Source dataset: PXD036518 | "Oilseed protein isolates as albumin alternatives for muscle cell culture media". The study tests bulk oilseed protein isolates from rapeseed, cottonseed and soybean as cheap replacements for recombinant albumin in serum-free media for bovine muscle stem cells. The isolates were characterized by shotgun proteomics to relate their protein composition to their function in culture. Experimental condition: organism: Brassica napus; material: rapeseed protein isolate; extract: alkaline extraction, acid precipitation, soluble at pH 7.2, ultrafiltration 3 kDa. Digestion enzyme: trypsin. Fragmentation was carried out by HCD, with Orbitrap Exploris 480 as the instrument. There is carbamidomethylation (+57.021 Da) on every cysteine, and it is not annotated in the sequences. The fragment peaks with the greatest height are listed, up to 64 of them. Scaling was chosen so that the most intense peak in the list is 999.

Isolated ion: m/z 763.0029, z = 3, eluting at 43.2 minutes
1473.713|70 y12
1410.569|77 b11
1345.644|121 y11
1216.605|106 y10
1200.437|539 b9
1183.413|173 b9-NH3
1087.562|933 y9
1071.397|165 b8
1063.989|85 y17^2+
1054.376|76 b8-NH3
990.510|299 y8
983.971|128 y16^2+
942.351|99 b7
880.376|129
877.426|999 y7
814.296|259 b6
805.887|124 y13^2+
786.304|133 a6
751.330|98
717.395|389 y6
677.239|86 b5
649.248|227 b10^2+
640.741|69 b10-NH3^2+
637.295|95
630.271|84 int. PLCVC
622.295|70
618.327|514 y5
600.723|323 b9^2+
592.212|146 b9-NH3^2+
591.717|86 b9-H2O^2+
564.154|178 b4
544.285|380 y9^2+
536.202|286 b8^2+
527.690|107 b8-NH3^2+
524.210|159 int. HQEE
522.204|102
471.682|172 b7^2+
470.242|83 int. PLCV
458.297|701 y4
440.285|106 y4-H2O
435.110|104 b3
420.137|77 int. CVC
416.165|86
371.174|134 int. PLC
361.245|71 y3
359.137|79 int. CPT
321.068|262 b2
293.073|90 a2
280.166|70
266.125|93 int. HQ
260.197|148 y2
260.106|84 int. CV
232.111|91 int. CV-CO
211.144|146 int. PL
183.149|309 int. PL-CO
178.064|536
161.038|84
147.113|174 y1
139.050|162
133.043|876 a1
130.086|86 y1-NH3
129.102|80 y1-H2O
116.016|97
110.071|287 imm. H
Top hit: CCNELHQEEPLCVCPTLK
Confidence: 99%
Next best: nothing close
Elemental formula: C93H151N27O32S4
Error: -1.4 ppm
Explained intensity: 88%
Cleavages seen: 17 of 17
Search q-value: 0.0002
Observed mass: 2285.987 Da
Specificity: one end was not made by the enzyme
Order not shown by the fragments: none